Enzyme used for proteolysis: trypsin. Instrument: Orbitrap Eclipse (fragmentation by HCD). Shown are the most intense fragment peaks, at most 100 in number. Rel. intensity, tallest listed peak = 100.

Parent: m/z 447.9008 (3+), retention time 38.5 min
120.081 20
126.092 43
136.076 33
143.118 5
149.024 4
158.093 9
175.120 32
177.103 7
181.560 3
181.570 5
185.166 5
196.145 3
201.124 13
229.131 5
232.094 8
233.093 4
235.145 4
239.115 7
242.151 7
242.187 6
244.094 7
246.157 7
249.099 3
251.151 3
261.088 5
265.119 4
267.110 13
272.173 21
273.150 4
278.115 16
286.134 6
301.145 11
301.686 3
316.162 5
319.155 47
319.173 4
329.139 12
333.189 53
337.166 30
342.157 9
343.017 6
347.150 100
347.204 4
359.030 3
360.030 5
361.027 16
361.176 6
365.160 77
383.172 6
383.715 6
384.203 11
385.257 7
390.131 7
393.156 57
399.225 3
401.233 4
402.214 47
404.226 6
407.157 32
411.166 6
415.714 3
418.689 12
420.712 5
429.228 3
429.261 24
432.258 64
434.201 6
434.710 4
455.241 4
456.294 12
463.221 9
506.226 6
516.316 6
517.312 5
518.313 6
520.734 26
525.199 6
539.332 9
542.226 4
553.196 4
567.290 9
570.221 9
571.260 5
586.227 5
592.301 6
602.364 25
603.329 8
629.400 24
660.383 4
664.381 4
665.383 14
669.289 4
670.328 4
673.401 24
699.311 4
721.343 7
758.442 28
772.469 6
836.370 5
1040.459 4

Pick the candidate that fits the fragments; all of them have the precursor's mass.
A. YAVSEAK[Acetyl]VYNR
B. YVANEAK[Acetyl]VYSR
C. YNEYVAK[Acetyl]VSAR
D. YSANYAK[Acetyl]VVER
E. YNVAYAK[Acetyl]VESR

Best fit: C

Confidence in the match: 99%
Matched peaks:
126.092: immonium K(ac)-NH3
136.076: immonium Y
143.118: immonium K(ac)
158.093: y_1-NH3
175.120: y_1
229.131: y_2-NH3
246.157: y_2
261.088: b_2-NH3
278.115: b_2
301.686: y_5(2+)
316.162: y_3-NH3
333.189: y_3
390.131: b_3-NH3
407.157: b_3
432.258: y_4
463.221: int(EYVA)
506.226: int(NEYV)
542.226: a_4
553.196: b_4-NH3
570.221: b_4
602.364: y_5
669.289: b_5
673.401: y_6
772.469: y_7